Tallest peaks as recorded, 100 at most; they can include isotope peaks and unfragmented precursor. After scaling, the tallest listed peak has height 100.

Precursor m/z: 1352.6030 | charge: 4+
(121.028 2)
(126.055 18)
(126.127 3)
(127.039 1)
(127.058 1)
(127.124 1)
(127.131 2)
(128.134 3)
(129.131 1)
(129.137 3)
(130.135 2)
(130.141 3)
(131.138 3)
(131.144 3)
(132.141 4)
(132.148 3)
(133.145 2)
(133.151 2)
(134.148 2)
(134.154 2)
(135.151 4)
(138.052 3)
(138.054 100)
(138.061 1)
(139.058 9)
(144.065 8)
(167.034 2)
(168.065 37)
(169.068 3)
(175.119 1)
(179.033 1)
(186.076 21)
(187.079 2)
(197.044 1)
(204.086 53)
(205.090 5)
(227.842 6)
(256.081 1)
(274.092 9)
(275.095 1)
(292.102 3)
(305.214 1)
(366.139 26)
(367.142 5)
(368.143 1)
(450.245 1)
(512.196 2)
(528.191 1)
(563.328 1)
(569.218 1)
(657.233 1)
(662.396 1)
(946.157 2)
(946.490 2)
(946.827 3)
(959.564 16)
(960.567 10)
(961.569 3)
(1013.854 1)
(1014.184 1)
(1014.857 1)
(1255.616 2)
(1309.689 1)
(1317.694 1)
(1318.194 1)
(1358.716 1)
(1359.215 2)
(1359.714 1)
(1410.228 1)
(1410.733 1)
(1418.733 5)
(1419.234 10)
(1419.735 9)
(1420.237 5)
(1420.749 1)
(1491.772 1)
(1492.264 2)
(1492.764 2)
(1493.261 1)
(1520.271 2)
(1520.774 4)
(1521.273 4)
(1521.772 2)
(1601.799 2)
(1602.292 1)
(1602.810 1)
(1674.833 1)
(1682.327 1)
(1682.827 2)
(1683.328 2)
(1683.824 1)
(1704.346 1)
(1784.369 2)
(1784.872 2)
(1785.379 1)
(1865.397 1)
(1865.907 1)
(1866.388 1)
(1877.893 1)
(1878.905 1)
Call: unassigned

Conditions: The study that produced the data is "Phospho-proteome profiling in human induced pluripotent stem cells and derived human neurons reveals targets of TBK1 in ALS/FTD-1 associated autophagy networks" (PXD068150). Source organism: Homo sapiens. Conditions of this sample: method: TMTpro 18-plex, Orbitrap HCD MS2. The peptides result from digestion with trypsin. Precursors were fragmented using HCD.